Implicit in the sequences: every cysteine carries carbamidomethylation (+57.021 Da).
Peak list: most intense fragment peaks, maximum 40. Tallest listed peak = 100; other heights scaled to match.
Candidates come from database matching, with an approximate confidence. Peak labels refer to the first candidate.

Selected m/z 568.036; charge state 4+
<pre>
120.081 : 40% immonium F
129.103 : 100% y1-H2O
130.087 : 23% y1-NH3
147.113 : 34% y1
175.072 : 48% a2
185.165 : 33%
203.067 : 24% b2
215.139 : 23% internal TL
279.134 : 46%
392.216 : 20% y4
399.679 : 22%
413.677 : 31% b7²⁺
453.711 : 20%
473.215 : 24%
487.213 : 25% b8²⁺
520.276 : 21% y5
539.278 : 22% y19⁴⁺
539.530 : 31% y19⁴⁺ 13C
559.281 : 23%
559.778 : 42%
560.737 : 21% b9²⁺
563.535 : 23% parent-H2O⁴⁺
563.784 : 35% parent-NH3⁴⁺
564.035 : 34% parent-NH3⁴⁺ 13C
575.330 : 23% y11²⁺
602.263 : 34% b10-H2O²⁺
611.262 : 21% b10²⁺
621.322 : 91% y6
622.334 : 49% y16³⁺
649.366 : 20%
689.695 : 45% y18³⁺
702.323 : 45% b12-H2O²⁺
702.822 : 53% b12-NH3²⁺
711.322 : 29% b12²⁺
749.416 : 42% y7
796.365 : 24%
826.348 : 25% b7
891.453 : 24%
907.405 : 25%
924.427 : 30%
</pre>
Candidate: DSSDQRHFFTLSVKTQSGTK (almost certain, 99%)
Mods: none
Monoisotopic mass: 2268.1135 Da
Source protein: Suppressor of cytokine signaling 3 (SOCS3, O14543)
Neutral mass: 2268.115 Da
Residues whose order the peaks leave open: S3-D4, Q5-H7, L11-S12, S17-T19

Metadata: Material from Homo sapiens was analysed. The peptides come from proteins digested with trypsin. Note that fragmentation was by HCD.